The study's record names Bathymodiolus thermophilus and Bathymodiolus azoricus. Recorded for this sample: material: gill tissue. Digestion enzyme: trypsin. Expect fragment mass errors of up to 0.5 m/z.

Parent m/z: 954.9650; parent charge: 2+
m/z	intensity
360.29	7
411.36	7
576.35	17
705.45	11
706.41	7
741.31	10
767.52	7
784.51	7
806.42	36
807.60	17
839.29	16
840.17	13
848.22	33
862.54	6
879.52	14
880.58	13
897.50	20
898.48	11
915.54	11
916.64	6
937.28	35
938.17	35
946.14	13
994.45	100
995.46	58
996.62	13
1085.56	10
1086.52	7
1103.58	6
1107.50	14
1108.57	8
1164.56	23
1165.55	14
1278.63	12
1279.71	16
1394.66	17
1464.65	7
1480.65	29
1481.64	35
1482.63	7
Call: TITISDNGIGMTESEVNK (prob. 99%)
Modifications: none
Molecular formula: C78H133N21O32S
Calculated monoisotopic mass: 1907.9146 Da
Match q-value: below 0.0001
Measured neutral mass: 1907.915 Da
Explained peaks: y9 994.45, y9 isotope 995.46, y7 806.42, y8 937.28, y16++ 848.22, y14 1480.65, y11 1164.56, b9-H2O 897.50, y5 576.35, y7 isotope 807.60, y10 1107.50, y11 isotope 1165.55, prec-H2O++ 946.14, y12 1278.63, b9 915.54, y6 705.45, b11-H2O 1085.56, y14++ 741.31, y10 isotope 1108.57, b8-H2O 784.51, y3 360.29, b4-H2O 411.36, b9 isotope 916.64, b11 1103.58